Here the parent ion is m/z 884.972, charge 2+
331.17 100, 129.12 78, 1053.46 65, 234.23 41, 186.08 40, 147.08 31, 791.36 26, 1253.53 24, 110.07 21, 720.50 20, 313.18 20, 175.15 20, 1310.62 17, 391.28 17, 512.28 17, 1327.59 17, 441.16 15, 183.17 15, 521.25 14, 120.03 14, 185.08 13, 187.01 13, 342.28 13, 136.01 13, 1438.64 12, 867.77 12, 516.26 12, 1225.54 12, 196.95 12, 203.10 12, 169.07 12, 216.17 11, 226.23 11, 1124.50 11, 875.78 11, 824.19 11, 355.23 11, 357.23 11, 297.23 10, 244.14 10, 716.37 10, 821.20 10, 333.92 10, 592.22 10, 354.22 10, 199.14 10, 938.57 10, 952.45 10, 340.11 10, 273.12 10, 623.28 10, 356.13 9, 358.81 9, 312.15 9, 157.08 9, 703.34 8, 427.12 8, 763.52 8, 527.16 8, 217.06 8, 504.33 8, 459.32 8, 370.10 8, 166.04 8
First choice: [Delta:H(2)C(2)]-RGPAIAQAFDAEGKPSK
Conf.: moderate, 70%
Other candidates: none
Neutral mass: 1767.929 Da
Identified fragments: 120.03 (immonium F), 129.12 (y1-18), 147.08 (y1), 183.17 (b1), 216.17 (y2-18), 234.23 (y2), 313.18 (y3-18), 331.17 (y3), 391.28 (b4-17), 441.16 (y4-18), 459.32 (y4), 504.33 (b5-17), 516.26 (y5), 521.25 (b5), 592.22 (b6), 703.34 (b7-17), 716.37 (y7), 720.50 (b7), 791.36 (b8), 875.78 (p-18^2+), 938.57 (b9), 1053.46 (b10), 1124.50 (b11), 1253.53 (b12), 1310.62 (b13), 1438.64 (b14)

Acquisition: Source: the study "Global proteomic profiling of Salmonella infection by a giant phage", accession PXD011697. Material from Salmonella phage SPN3US was analysed. The sample: material: cells; medium: M9CA medium with glucose. For digestion, trypsin was used. The instrument in this experiment was Orbitrap Fusion Lumos. Low-resolution MS/MS; allow 0.5 m/z on fragment masses.